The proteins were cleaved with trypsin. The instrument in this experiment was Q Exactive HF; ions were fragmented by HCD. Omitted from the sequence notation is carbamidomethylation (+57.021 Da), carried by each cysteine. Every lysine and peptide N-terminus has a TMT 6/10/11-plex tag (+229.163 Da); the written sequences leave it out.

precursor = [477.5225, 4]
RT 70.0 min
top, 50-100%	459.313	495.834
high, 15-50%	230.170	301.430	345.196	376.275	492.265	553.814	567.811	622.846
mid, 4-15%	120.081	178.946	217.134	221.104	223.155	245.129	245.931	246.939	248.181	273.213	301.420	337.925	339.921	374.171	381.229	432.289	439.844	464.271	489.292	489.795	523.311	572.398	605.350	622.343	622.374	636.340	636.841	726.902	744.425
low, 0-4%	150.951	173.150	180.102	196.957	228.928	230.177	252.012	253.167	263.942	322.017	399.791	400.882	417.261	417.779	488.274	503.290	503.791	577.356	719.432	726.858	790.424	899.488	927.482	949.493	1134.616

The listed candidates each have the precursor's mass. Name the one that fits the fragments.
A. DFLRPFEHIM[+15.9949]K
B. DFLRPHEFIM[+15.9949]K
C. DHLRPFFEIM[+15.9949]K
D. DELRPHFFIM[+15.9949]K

A, which is DFLRPFEHIM[+15.9949]K. Matches among the b and y ions: 10 for A, 7 for B, 4 for C and 4 for D.

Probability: 99%
Matched peaks: 120.081 is F immonium | 230.170 is cleaved tag | 345.196 is b1 | 374.171 is internal-PFE | 376.275 is y1 | 381.229 is b4²⁺ | 417.261 is internal-FLR | 459.313 is y2-CH4SO | 464.271 is a2 | 492.265 is b2 | 503.290 is b6²⁺ | 503.791 is b6²⁺ iso1 | 523.311 is y2 | 567.811 is b7²⁺ | 572.398 is y3-CH4SO | 577.356 is a3 | 605.350 is b3 | 636.340 is b8²⁺ | 636.841 is b8²⁺ iso1 | 744.425 is b4-NH3 | 1134.616 is b7